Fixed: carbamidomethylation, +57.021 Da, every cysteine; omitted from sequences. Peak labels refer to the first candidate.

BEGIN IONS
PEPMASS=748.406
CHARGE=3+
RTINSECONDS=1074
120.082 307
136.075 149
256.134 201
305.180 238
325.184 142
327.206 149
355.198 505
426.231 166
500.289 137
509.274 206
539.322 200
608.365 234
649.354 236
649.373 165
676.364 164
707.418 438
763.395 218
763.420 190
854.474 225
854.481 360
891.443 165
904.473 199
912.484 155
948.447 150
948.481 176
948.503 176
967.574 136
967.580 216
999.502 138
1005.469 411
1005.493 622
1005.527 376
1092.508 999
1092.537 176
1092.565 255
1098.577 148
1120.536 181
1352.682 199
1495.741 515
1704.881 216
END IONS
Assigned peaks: Imm-F at 120.082 | y3 at 305.180 | int PSAV at 355.198 | int PGVVF at 500.289 | int PSAVPG at 509.274 | b6 at 539.322 | y6 at 676.364 | y7 at 763.395 | y8 at 891.443 | y9 at 948.447 | y10 at 1005.493 | y11 at 1092.508 | y13 at 1352.682 | y17 at 1704.881
Possible identities:
1. ALPSAVPGVVFLSGGQSELEASK (high)
Molecular formula: C100H163N25O33
Monoisotopic mass: 2242.1845 Da
Share of listed intensity explained: 42%
Cleavages seen: 9 of 22
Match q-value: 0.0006
Protein's organism: Strongyloides stercoralis
Observed mass: 2242.196 Da
Stretches of unproven order: A1-V6, P7-V10, F11-L12, E18-E20, A21-K23

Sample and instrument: The sample was sourced from Strongyloides stercoralis. The sample: material: infective third-stage larvae (iL3); time: 3 days agar plate culture; extract: RapiGest SF in TEAB lysate, tryptic digest. enzyme=trypsin. What were the spectra measured on? TripleTOF 5600.